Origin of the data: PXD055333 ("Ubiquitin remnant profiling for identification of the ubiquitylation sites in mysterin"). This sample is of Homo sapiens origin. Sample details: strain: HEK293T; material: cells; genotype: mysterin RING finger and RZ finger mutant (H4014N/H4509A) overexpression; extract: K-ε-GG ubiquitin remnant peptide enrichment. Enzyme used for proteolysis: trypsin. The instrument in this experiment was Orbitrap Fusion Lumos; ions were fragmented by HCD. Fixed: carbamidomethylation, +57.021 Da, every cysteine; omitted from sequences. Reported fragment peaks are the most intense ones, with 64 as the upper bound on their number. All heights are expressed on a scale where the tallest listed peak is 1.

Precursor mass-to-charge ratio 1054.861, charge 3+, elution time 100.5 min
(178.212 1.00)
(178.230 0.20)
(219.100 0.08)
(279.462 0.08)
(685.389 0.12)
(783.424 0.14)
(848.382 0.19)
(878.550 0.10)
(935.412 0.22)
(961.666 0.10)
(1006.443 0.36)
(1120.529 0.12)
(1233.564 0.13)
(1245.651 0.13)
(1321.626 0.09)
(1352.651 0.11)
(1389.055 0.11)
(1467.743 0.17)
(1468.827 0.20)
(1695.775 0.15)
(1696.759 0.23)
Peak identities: 848.382 -> y7 | 935.412 -> y8 | 1006.443 -> y9 | 1233.564 -> y11 | 1695.775 -> y15 | 783.424 -> b7
Candidates, best first:
1. VLELDNVK(+114.04)SEIIPMFSNLASDEQDSVR [toss-up, 60%]
2. anything else [toss-up, 40%]
Measured neutral mass: 3161.561 Da